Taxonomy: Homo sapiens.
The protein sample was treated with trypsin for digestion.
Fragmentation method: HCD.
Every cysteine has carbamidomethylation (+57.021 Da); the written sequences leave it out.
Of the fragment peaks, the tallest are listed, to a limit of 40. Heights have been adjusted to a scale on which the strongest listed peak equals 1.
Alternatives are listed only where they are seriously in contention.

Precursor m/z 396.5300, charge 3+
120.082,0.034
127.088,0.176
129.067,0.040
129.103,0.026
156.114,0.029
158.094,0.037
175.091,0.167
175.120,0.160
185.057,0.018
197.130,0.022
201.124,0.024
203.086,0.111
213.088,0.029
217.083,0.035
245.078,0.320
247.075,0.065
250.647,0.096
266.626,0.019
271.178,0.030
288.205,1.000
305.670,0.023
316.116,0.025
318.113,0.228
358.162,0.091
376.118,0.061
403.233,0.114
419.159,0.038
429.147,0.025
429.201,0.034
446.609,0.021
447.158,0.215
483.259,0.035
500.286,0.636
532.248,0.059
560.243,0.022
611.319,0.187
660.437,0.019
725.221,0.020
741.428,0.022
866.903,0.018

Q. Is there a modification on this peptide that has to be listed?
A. No, none.

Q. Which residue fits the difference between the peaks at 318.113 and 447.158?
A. The observed gap, 129.045, agrees with the residue mass of glutamate (E), 129.043.

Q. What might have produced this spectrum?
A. {"AMDEIQPDLR": 0.90}

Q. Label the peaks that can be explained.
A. 175.120 y1 +R, 288.205 y2 +L, 403.233 y3 +D, 500.286 y4 +P, 250.647 y4++, 741.428 y6 +IQ, 203.086 b2 +AM, 318.113 b3 +D, 447.158 b4 +E, 560.243 b5 +I, 158.094 y1-NH3, 271.178 y2-NH3, 483.259 y4-NH3, 611.319 y5-NH3, 305.670 y5-H2O++, 429.147 b4-H2O, 175.091 a2, 419.159 a4, 532.248 a5, 213.088 int(PD), 217.083 int(DE-CO), 245.078 int(DE), 247.075 int(MD), 358.162 int(DEI), 376.118 int(MDE)

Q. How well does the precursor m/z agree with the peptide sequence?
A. A theoretical m/z of 396.5290 puts the error at +2.5 ppm.

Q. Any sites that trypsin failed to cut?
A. Count: 0.